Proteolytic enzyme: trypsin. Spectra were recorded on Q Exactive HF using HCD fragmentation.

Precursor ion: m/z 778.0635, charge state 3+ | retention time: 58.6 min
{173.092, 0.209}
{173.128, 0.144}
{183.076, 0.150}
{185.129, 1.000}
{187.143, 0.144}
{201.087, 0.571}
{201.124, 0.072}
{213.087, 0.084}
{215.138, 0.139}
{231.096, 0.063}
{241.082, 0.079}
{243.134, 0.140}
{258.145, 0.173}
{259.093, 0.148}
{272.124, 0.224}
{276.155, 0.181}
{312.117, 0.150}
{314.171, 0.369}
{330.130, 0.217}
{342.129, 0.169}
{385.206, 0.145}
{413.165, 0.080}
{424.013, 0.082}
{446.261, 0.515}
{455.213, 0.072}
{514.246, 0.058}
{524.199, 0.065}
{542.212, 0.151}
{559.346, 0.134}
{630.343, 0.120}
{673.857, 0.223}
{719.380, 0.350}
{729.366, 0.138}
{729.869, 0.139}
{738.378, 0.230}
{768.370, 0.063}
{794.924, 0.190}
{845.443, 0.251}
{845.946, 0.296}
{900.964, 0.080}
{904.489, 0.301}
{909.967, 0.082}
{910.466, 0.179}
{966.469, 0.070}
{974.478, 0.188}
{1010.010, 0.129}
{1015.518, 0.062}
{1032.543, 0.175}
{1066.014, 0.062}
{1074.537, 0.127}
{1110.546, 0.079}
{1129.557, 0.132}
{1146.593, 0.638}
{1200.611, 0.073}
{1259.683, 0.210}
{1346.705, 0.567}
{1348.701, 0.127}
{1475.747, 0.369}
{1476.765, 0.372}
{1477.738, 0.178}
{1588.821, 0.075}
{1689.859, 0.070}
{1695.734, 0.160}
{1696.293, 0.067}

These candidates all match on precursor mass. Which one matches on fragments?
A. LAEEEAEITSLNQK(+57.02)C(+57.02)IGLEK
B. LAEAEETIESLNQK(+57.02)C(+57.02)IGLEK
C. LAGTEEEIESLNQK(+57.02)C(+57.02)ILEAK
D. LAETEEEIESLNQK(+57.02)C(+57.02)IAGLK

B, sequence LAEAEETIESLNQK(+57.02)C(+57.02)IGLEK.

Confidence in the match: very likely, 90%
Explained peaks: 173.092: internal AE-28, 173.128: internal SL-28, 183.076: internal AE-18, 185.129: b2, 187.143: internal TI-28, 201.087: internal AE, 201.124: internal SL, 213.087: internal ET-18, 215.138: internal TI, 231.096: internal ET, 241.082: internal EE-18, 243.134: internal IE, 258.145: y2-18, 259.093: internal EE, 272.124: internal AEA, 276.155: y2, 312.117: internal EAE-18, 314.171: b3, 330.130: internal EAE, 385.206: b4, 446.261: y4, 514.246: b5, 559.346: y5, 630.343: y10^2, 673.857: y11^2, 719.380: y6, 729.366: y12-18^2, 729.869: y12-17^2, 738.378: y12^2, 794.924: y13^2, 845.443: y14^2, 845.946: y14^2 13C, 900.964: y15-18^2, 904.489: y7, 909.967: y15^2, 974.478: y16^2, 1010.010: y17^2, 1015.518: y8-17, 1032.543: y8, 1066.014: y18-17^2, 1074.537: y18^2, 1129.557: y9-17, 1146.593: y9, 1259.683: y10, 1346.705: y11, 1475.747: y12, 1588.821: y13, 1689.859: y14